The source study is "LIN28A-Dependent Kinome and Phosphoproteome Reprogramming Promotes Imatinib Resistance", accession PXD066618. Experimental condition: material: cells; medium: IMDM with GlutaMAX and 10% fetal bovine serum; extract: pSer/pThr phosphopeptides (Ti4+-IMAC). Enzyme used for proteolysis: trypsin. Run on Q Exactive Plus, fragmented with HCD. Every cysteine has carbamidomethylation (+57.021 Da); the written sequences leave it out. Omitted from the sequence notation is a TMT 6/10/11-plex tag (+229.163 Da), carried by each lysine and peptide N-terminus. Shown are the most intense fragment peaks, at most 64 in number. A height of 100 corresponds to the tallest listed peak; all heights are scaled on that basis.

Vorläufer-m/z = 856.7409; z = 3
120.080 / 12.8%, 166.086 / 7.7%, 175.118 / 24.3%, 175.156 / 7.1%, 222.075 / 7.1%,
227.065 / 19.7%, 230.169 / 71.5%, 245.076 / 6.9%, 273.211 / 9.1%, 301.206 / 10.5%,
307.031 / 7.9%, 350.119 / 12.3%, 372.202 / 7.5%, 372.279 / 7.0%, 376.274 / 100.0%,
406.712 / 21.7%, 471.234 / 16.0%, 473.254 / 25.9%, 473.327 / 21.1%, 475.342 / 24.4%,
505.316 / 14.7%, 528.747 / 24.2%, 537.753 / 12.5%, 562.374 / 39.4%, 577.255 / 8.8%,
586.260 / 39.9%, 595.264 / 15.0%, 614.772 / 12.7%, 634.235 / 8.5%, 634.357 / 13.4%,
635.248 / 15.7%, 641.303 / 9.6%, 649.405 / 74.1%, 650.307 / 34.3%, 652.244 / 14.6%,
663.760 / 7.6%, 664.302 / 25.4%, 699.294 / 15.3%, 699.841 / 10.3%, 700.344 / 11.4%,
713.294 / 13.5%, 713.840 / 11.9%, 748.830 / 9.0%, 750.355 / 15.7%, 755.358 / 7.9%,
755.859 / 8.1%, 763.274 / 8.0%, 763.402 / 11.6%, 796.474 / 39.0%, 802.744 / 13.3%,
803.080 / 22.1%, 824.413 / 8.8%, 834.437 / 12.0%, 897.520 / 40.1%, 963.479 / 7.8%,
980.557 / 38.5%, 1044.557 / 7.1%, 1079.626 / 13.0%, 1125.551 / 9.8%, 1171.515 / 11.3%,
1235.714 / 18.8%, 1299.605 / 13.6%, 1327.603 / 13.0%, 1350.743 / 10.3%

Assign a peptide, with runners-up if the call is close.
AGDRNS(ph)EDDGVVM(ox)TFSSVK
Confidence: near certain
Close rivals: none

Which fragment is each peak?
- y1, 376.27
- y2, 475.34
- y3, 562.37
- y4, 649.41
- y5, 796.47
- y6, 897.52
- y7, 1044.56
- b1, 301.21
- b3, 473.25
- b5++, 372.20
- b9++, 635.25
- b10++, 663.76
- b11++, 713.29
- y7-CH4SO, 980.56
- y8-CH4SO, 1079.63
- y10-CH4SO, 1235.71
- y11-CH4SO, 1350.74
- b6-H3PO4++, 406.71
- b7-H3PO4++, 471.23
- b8-H3PO4++, 528.75
- b9-H3PO4, 1171.52
- b9-H3PO4++, 586.26
- b10-H3PO4++, 614.77
- b11-H3PO4, 1327.60
- b11-H3PO4++, 664.30
- b12-H3PO4++, 713.84
- a1, 273.21
- int. ED-H2O, 227.07
- int. ED, 245.08
- imm F, 120.08
- tag ion, 230.17

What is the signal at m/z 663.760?
The peak at m/z 663.760 is b10++: the first 10 residues (AGDRNSEDDG), charge 2+.

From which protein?
Protein AATF (AATF, Q9NY61), residues 198 to 216.

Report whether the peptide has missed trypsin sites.
Total missed: 1 (after R4).